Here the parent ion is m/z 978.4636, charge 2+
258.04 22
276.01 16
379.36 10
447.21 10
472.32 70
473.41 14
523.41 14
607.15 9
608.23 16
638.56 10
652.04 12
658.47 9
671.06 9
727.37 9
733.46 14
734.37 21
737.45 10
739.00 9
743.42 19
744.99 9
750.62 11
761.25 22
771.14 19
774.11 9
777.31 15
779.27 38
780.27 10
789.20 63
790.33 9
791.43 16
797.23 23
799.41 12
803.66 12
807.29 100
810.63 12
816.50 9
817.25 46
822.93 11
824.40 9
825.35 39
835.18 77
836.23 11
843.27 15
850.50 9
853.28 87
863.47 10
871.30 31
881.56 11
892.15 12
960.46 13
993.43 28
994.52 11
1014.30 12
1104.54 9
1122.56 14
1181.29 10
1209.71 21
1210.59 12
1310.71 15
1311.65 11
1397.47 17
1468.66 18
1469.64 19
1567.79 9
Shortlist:
- SSTIVASTSEGSDFDPISR: very strong
Mods: none; Formula: C81H130N22O34; Theoretical neutral mass: 1954.9120 Da; Bonds covered: 10 of 18; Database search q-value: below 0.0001; Protein: Small nuclear ribonucleoprotein family protein (At4g18372, F4JQU9); Protein's organism: Arabidopsis thaliana; Stretches of unproven order: S1-T3, G11-D13, F14-D15, P16-R19
Peaks accounted for: 472.32 = y(4) | 734.37 = y(6) | 993.43 = y(9) | 1122.56 = y(10) | 1209.71 = y(11) | 1310.71 = y(12) | 1397.47 = y(13) | 1468.66 = y(14) | 1567.79 = y(15) | 276.01 = b(3) | 1104.54 = y(10)-18 | 258.04 = b(3)-18 | 816.50 = b(9)-18 | 473.41 = y(4) isotope | 994.52 = y(9) isotope | 1210.59 = y(11) isotope | 1311.65 = y(12) isotope | 1469.64 = y(14) isotope

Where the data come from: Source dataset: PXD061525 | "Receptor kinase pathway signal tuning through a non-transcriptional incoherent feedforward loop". Source organism: Arabidopsis thaliana. The sample: treatment: CLE45 peptide; material: roots; dose: 20 nM; time: 3 h treatment; extract: anti-GFP immunoprecipitate, gel lane 15-250 kDa. Digestion enzyme: trypsin. Spectra from Orbitrap Fusion. Fragment m/z values are accurate only to about 0.5.